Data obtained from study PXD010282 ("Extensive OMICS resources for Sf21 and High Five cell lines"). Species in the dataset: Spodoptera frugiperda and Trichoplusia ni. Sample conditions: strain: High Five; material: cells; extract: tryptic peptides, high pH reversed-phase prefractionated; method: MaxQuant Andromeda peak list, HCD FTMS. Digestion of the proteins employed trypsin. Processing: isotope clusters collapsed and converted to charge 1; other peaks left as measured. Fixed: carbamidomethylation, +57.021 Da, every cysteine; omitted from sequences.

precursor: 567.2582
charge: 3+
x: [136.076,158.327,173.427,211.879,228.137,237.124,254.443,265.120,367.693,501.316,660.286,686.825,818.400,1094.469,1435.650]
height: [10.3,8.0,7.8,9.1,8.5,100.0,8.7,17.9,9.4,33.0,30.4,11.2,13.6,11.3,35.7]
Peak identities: 501.316 y4, 818.400 y7 +SN(+0.98)D, 1094.469 y9 +M(+15.99)E, 1435.650 y12 +VQN, 265.120 b2 +TY, 660.286 y11-NH3++, 237.124 a2, 228.137 int(VQ), 136.076 immonium Y
Assignment: TYVQNM(+15.99)ESN(+0.98)DTRPK
Match probability: 0.70
Precursor neutral mass: 1698.753 Da